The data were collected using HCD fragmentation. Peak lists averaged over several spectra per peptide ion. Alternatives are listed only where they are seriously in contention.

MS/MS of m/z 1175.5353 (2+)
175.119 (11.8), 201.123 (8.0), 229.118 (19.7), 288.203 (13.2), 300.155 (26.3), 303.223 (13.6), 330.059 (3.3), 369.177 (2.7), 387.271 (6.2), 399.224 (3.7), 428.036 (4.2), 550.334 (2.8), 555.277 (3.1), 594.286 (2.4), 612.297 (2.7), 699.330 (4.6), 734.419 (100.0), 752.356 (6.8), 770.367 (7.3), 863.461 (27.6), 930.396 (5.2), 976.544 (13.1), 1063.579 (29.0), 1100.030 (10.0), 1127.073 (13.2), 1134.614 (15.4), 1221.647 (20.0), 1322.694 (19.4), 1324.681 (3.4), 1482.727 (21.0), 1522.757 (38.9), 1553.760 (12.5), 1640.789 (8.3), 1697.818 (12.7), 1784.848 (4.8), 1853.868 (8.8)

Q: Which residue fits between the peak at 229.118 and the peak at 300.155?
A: The observed gap, 71.037, agrees with the residue mass of alanine (A), 71.037.

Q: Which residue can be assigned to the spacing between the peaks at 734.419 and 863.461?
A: The spacing of 129.042 matches glutamate (E), whose residue mass is 129.043.

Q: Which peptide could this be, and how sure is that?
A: DLAVS[Phospho]SGSAC[Carbamidomethyl]TSASLEPSYVLR
Certainty: very likely
Also possible: DLAVSS[Phospho]GSAC[Carbamidomethyl]TSASLEPSYVLR (long shot)

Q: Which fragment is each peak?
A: 175.119 = y1 +R | 288.203 = y2 +L | 387.271 = y3 +V | 550.334 = y4 +Y | 734.419 = y6 +PS | 863.461 = y7 +E | 976.544 = y8 +L | 1063.579 = y9 +S | 1134.614 = y10 +A | 1221.647 = y11 +S | 1322.694 = y12 +T | 1482.727 = y13 +C[Carbamidomethyl] | 1553.760 = y14 +A | 1640.789 = y15 +S | 1697.818 = y16 +G | 1784.848 = y17 +S | 229.118 = b2 +DL | 300.155 = b3 +A | 399.224 = b4 +V | 1853.868 = y18-H3PO4 | 555.277 = b6-H3PO4 | 612.297 = b7-H3PO4 | 699.330 = b8-H3PO4 | 770.367 = b9-H3PO4 | 930.396 = b10-H3PO4 | 201.123 = a2

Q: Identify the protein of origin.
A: Cysteine desulfurase IscS (iscS, P0A6B7), residues 319 to 340.